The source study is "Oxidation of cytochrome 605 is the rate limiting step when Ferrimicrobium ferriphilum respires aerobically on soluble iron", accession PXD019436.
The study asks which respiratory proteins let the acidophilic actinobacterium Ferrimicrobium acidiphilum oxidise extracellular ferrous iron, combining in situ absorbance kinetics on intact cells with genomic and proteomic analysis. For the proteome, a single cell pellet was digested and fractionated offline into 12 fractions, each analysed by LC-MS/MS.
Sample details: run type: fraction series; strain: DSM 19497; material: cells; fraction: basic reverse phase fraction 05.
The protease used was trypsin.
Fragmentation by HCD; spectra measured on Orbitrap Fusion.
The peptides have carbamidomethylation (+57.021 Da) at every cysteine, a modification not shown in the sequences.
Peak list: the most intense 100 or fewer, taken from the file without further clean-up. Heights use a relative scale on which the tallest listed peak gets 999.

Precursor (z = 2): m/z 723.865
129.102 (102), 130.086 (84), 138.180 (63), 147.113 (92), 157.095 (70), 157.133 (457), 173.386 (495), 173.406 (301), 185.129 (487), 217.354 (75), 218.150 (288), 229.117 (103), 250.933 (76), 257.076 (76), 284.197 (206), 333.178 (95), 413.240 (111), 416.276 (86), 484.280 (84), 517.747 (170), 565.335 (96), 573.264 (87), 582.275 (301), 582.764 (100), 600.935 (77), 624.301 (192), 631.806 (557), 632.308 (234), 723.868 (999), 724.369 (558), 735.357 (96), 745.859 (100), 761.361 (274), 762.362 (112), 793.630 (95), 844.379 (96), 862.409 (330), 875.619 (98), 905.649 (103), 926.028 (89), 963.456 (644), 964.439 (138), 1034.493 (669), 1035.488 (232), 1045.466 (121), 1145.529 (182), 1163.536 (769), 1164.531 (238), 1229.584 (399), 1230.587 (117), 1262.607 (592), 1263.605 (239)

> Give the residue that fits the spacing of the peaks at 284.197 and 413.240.
Gap 129.043: glutamate (E), residue mass 129.043.

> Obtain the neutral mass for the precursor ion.
By the relation M = (m/z − 1.00728) × 2, M is 1445.715 Da.

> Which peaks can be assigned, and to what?
147.113 y(1); 218.150 y(2); 333.178 y(3); 624.301 y(5); 761.361 y(6); 862.409 y(7); 963.456 y(8); 1034.493 y(9); 517.747 y(9) 2+; 1163.536 y(10); 582.275 y(10) 2+; 1262.607 y(11); 631.806 y(11) 2+; 185.129 b(2); 284.197 b(3); 413.240 b(4); 484.280 b(5); 1229.584 b(11); 129.102 y(1)-H2O; 130.086 y(1)-NH3; 1145.529 y(10)-H2O; 573.264 y(10)-H2O 2+; 157.133 a(2); 723.868 precursor 2+; 229.117 internal VE; 632.308 y(11) 2+ M+1; 724.369 precursor 2+ M+1; 762.362 y(6) M+1; 1035.488 y(9) M+1; 1164.531 y(10) M+1; 1230.587 b(11) M+1; 1263.605 y(11) M+1

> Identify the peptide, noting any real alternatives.
AIVEATTHYQDAK
Confidence: 0.99

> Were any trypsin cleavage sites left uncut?
Missed sites: 0.

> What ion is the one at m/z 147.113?
m/z 147.113 is due to y(1), that is, the last residue (K), charge 1+.

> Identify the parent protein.
Pyridoxal 5'-phosphate synthase subunit PdxS (pdxS, A0A0D8FYU8), residues 253 to 265.